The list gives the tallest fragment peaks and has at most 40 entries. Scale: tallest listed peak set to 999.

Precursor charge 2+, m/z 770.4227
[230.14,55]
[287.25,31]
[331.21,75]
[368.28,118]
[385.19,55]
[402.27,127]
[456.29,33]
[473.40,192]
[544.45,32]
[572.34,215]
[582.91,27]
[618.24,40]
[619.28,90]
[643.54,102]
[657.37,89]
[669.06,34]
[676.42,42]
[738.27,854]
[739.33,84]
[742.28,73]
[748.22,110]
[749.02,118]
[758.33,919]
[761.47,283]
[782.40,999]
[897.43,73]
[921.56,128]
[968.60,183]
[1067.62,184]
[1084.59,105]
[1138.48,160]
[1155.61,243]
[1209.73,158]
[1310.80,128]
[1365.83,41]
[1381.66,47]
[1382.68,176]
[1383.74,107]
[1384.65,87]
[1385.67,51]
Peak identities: 385.19 [y3], 456.29 [y4], 619.28 [y5], 782.40 [y6], 897.43 [y7], 968.60 [y8], 1067.62 [y9], 1138.48 [y10], 1209.73 [y11], 331.21 [b1], 402.27 [b2], 473.40 [b3], 572.34 [b4], 643.54 [b5], 758.33 [b6], 921.56 [b7], 1084.59 [b8], 1155.61 [b9], 1365.83 [b11], 368.28 [y3-NH3], 544.45 [a4], 761.47 [prec-H2O^2+]
Plausible peptides:
1. (tmt)-TAAVADYYAPIR | 0.99
Elemental formula: C68[13C]4H111N16[15N]O20
Precursor mass error: +0.8 ppm
Intensity explained: 68%
Backbone bonds with an ion: 10 of 11
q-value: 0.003
Organism: Escherichia coli
Observed mass: 1538.831 Da

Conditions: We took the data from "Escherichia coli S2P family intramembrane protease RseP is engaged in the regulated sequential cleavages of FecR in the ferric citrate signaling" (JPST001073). Sampled organism(s): Escherichia coli. The study searched for new substrates and physiological roles of the E. coli intramembrane protease RseP. Membrane fractions from a ΔrseA ΔrseP strain expressing wild-type RseP or the proteolytically inactive RseP(E23Q) (three biological replicates each) were compared by TMT 6-plex quantitative proteomics. The sample: strain: K-12 ΔrseA ΔrseP (KK377); material: cells; extract: membrane fraction; medium: L broth with 0.4% glucose, 1 mM IPTG, 1 mM cAMP; time: mid-log phase; method: TMT 6-plex, SPS-MS3, Orbitrap Fusion Lumos, CID ion trap MS2; tmt channels: RseP wild type and RseP(E23Q) mutant, 3 replicates each. The digesting enzyme was trypsin. Fragments were measured at unit resolution, so match them within 0.5 m/z.